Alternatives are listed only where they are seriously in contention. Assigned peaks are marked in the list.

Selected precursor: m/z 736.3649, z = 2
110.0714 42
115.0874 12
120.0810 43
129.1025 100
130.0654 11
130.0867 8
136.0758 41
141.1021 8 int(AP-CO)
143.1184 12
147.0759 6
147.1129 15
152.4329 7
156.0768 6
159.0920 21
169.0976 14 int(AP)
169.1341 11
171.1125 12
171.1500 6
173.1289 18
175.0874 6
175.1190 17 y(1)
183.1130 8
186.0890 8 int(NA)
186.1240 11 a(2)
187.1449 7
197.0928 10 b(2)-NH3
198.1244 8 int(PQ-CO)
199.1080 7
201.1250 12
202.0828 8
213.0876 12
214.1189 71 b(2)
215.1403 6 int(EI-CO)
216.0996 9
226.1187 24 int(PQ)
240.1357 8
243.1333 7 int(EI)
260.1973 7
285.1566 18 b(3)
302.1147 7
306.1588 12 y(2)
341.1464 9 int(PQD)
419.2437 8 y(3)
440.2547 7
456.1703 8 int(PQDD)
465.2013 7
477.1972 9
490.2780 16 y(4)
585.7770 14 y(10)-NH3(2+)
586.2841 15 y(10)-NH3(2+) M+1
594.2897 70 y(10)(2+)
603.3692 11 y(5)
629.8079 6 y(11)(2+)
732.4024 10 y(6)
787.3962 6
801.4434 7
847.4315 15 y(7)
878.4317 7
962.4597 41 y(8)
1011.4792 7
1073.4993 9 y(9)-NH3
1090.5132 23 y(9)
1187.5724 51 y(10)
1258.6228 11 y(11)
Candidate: VNAPQDDEIALMR (0.99)
PTMs: none
Formula: C61H102N18O22S
Calculated monoisotopic mass: 1470.7137 Da
Error: +1.1 ppm
Cleavages seen: 11 of 12
Neutral mass: 1470.715 Da
Order not shown by the fragments: V1-N2

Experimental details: The protease used was trypsin. Fragment spectra were generated by HCD and measured on Q Exactive.